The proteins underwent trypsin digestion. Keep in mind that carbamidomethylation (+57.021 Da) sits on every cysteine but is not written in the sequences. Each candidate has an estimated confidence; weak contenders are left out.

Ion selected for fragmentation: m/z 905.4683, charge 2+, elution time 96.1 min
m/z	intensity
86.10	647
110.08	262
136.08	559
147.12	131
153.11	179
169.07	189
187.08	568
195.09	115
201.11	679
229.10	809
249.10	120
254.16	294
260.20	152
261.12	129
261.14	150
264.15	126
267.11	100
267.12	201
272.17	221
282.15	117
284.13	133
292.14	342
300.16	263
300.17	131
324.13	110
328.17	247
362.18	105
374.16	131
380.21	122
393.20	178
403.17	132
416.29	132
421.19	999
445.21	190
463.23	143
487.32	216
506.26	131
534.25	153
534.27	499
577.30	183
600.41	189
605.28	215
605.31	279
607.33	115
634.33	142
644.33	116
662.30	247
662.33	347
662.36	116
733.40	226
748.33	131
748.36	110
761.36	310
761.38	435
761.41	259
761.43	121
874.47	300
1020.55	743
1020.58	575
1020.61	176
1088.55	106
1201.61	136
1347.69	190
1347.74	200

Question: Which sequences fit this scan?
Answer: EGIYPMVPGHEIAGVIK
Reliability: almost certain, 99%

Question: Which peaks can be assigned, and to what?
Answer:
- y1, 147.12
- b2-H2O, 169.07
- b2, 187.08
- VPG internal, 254.16
- y2, 260.20
- a3, 272.17
- b3-H2O, 282.15
- PGH internal, 292.14
- b3, 300.16
- GHE internal, 324.13
- PMV internal, 328.17
- y4, 416.29
- PGHE internal, 421.19
- b4-H2O, 445.21
- b4, 463.23
- y5, 487.32
- PGHEI internal, 534.27
- y6, 600.41
- PGHEIA internal, 605.31
- b12²⁺, 662.33
- y10, 1020.58
- y13, 1347.74

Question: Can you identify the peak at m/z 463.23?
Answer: The signal at m/z 463.23 is annotated b4: the first 4 residues (EGIY), charge 1+.

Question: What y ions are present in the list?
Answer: y1, y2, y4, y5, y6, y10 and y13.

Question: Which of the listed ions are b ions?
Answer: b2, b3, b4 and b12.

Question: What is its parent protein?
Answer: NAD(P)-dependent alcohol dehydrogenase (RGC53_05255, A0AAW8XFK5, Helicobacter pylori), residues 55 to 71 (other genes whose proteins hold it: 26).